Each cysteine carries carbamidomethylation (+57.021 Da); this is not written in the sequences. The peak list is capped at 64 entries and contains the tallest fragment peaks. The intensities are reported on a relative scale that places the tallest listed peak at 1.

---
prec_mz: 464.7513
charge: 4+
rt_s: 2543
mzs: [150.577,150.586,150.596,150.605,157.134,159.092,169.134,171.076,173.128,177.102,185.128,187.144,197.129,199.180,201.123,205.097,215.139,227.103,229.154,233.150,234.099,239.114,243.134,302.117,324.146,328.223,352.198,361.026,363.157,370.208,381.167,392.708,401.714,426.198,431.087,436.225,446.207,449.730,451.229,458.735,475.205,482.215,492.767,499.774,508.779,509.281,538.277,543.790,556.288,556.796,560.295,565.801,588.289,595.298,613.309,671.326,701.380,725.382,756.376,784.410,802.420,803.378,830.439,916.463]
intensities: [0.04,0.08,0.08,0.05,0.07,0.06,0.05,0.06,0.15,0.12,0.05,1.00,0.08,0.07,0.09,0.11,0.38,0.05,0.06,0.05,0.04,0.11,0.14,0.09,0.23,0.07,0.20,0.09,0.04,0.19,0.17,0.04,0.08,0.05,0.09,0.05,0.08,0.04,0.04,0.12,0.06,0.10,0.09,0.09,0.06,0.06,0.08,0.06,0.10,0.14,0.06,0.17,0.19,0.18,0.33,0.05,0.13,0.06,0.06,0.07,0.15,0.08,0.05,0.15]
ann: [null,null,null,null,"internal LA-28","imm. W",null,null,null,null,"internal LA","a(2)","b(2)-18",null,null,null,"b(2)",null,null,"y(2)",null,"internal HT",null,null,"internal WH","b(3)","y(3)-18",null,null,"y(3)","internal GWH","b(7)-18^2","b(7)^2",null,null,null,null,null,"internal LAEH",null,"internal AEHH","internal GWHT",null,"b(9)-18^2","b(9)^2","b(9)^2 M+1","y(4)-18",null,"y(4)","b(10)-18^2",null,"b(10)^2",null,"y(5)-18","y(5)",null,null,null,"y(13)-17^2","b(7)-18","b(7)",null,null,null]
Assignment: TLLAEHHITNLGWHTL (0.99)
Modified residues: none | Chemical formula: C85H130N24O23 | Calculated mass: 1854.9741 Da | Mass error: +1.1 ppm | Matched intensity: 62% | Cleavages seen: 9 of 15 | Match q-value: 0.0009 | Protein: Inhibin beta E chain (INHBE, P58166) | Protein's organism: Homo sapiens | Observed mass: 1854.976 Da | Cleavage: one end was not made by the enzyme

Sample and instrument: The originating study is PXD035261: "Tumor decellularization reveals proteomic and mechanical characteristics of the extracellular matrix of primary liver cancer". Sample origin: Homo sapiens. Proteins were digested with trypsin. MS/MS on Orbitrap Fusion Lumos, fragmentation by HCD.